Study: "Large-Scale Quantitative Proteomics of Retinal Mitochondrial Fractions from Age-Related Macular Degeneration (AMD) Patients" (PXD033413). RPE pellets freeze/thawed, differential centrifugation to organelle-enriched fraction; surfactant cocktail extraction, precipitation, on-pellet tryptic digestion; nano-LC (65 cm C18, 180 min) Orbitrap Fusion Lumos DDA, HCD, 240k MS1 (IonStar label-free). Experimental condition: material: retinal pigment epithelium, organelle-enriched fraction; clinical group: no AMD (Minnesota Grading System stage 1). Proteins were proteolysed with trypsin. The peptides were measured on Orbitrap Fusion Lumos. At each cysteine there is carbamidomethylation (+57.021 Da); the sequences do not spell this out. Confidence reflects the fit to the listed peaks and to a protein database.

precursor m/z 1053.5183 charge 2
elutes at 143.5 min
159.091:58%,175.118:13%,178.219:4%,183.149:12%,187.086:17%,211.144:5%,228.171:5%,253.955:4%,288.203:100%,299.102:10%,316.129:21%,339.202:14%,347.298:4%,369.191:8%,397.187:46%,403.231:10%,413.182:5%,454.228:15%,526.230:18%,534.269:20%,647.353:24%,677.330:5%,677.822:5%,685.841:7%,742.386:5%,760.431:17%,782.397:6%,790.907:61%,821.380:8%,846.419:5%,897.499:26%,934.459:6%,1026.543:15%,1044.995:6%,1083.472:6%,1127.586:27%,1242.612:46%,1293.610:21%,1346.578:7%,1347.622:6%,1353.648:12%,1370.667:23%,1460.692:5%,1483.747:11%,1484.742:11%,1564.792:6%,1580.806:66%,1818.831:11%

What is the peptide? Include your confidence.
[-17.0265]-QVWEPLQDTEHLIMDLR (prob. 99%)

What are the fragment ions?
159.091: immonium W | 175.118: y1 | 183.149: internal PL-CO | 211.144: internal PL | 288.203: y2 | 316.129: internal WE | 339.202: internal PLQ | 369.191: a3 | 397.187: b3 | 403.231: y3 | 413.182: internal WEP | 454.228: internal PLQD | 526.230: b4 | 534.269: y4 | 647.353: y5 | 677.330: y11-NH3²⁺ | 685.841: y11²⁺ | 742.386: y12²⁺ | 760.431: y6 | 782.397: y13-NH3²⁺ | 790.907: y13²⁺ | 846.419: b7-H2O | 897.499: y7 | 1026.543: y8 | 1044.995: prec-NH3²⁺ | 1127.586: y9 | 1242.612: y10 | 1353.648: y11-NH3 | 1370.667: y11 | 1483.747: y12 | 1484.742: y12 M+1 | 1580.806: y13 | 1818.831: b15

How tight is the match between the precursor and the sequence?
Against the calculated m/z of 1053.5199, the error is -1.5 ppm.